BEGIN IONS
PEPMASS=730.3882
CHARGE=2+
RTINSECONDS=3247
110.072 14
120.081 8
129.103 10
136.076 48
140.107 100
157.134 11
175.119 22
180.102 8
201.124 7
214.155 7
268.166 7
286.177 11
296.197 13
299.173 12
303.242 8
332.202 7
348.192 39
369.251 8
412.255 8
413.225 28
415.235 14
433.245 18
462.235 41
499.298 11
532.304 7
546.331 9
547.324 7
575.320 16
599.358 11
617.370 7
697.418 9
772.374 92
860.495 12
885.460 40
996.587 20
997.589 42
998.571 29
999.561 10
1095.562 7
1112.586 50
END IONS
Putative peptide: YK[+56.0262]NILPFDHTR
Conf.: 90%
Formula: C68H102N18O18 | Precursor mass error: -0.1 ppm | Intensity explained: 52% | Cleavages seen: 6 of 10 | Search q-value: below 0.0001 | Protein match: Tyrosine-protein phosphatase non-receptor type 11 (PTPN11, Q06124) | Position in protein: 279-289
Annotated peaks: 175.119 [y1] | 413.225 [y3] | 772.374 [y6] | 885.460 [y7] | 1112.586 [y9] | 348.192 [b2] | 462.235 [b3] | 575.320 [b4] | 1095.562 [y9-NH3] | 547.324 [a4] | 299.173 [K[+56.0262]N internal] | 412.255 [K[+56.0262]NI internal] | 110.072 [imm H] | 120.081 [imm F] | 136.076 [imm Y]

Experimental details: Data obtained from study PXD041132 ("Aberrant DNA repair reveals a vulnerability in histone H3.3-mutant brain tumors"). Sample organism: Homo sapiens. Sample conditions: strain: U2OS; material: cells (histone gel bands from total extract). Digested with trypsin. Recorded with HCD fragmentation (instrument: Q Exactive HF).